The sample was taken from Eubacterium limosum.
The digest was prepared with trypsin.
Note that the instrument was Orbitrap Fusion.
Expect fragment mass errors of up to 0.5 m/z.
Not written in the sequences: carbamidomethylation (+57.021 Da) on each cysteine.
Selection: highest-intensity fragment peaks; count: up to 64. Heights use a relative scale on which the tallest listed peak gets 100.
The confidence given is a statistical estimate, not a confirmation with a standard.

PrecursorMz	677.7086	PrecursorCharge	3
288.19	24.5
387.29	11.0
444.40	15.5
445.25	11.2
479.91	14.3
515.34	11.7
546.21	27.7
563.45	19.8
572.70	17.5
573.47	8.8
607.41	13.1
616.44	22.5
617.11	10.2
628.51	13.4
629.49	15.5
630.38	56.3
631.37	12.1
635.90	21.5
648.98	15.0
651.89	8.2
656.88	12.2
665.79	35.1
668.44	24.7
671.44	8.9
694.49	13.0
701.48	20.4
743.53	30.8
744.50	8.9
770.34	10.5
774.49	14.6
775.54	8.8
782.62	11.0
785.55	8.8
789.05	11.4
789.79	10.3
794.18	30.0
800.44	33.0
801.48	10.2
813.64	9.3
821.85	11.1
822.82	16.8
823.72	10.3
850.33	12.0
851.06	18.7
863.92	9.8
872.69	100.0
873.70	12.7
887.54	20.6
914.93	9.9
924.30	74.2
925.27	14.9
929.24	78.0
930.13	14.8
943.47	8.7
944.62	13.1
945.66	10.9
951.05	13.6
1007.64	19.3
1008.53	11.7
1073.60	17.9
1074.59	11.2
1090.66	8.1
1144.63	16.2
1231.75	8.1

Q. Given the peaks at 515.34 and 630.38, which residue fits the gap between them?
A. Subtraction gives 115.04, which matches the residue mass of aspartate (D) (115.03).

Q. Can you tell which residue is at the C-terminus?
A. The residue is arginine (R).

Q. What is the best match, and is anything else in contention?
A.
  ALFLTDLGLEASGLDQVIR, 99%

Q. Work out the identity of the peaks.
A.
y2 288.19
y3 387.29
y8²⁺ 444.40
y9²⁺ 479.91
y4 515.34
b12-H2O²⁺ 607.41
b12²⁺ 616.44
y12²⁺ 629.49
y5 630.38
y5+i 631.37
b13-H2O²⁺ 635.90
b14²⁺ 701.48
y6 or y14²⁺ 743.53
b7 774.49
b7+i 775.54
y15²⁺ 794.18
y7 800.44
y7+i 801.48
b17²⁺ 872.69
y8 887.54
y17²⁺ 924.30
b18²⁺ 929.24
b9 944.62
b10 1073.60
b10+i 1074.59
b11 1144.63
b12 1231.75

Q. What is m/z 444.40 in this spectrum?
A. The ion y8²⁺ gives the peak at m/z 444.40; it corresponds to the last 8 residues (SGLDQVIR), charge 2+.

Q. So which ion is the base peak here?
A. Ion: b17²⁺. m/z: 872.69. Corresponds to the first 17 residues (ALFLTDLGLEASGLDQV), charge 2+.

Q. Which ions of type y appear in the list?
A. y2, y3, y4, y5, y7, y8, y9, y12, y15 and y17.

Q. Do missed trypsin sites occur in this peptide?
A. Zero.